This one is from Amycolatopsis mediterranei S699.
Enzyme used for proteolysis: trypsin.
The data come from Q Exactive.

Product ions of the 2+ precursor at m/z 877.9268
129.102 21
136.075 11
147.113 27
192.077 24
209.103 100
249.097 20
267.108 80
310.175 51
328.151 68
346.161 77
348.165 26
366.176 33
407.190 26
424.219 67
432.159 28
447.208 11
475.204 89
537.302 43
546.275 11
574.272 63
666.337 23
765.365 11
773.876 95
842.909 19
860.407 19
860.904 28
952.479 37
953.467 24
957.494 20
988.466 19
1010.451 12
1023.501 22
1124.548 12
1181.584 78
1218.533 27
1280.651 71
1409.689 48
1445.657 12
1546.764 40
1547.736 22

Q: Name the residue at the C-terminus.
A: K, lysine.

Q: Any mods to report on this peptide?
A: No, none to report.

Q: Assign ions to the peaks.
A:
m/z 147.113: y1
m/z 310.175: y2
m/z 424.219: y3
m/z 537.302: y4
m/z 666.337: y5
m/z 952.479: y8
m/z 1023.501: y9
m/z 1124.548: y10
m/z 1181.584: y11
m/z 1280.651: y12
m/z 1409.689: y13
m/z 1546.764: y14
m/z 773.876: y14^2+
m/z 209.103: b2
m/z 346.161: b3
m/z 475.204: b4
m/z 574.272: b5
m/z 860.407: b9
m/z 988.466: b10
m/z 1218.533: b12
m/z 1445.657: b14
m/z 129.102: y1-H2O
m/z 407.190: y3-NH3
m/z 765.365: y14-NH3^2+
m/z 328.151: b3-H2O
m/z 447.208: a4
m/z 546.275: a5
m/z 249.097: int(HE-H2O)
m/z 267.108: int(HE)
m/z 348.165: int(HEV-H2O)
m/z 366.176: int(HEV)
m/z 136.075: imm Y

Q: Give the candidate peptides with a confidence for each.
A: AHHEVGTAGQTEINYK (prob. 99%)

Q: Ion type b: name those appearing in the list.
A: b2, b3, b4, b5, b9, b10, b12 and b14.

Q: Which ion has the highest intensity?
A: m/z 209.103: b2, the first 2 residues (AH), charge 1+.